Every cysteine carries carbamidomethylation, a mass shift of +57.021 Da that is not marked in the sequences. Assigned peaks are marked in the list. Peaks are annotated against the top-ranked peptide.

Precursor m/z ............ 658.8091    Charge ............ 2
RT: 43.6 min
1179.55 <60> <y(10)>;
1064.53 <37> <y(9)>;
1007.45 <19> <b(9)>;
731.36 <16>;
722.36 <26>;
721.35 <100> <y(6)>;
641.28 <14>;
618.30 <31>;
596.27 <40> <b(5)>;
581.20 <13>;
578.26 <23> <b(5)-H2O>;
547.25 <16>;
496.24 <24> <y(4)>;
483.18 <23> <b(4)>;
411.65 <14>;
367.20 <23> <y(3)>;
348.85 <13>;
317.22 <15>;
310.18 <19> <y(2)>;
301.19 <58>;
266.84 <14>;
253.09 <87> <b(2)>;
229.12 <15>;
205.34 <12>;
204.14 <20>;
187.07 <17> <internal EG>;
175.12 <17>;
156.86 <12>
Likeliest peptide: HDETLPQEGYK
How sure: firm
Molecular formula: C57H85N15O21 | Calculated mass: 1315.6044 Da | Mass error: -0.6 ppm | Protein match: Phosphomethylpyrimidine synthase (thiC, O67259) | Protein's organism: Aquifex aeolicus | Peptide ends: one end was not made by the enzyme | Order not fixed by the main ion series: E3-T4, P6-Q7, Y10-K11

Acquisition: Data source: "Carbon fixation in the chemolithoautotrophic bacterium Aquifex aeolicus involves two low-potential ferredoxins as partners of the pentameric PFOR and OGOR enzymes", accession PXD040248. The sample was prepared from Aquifex aeolicus. The sample: strain: VF5; material: cells; medium: SME mineral medium with thiosulfate under H2/CO2; time: late exponential phase; extract: total protein extract (5% SDS), S-Trap digestion. Proteolysis was carried out with trypsin. Fragmentation: HCD; instrument: Q Exactive.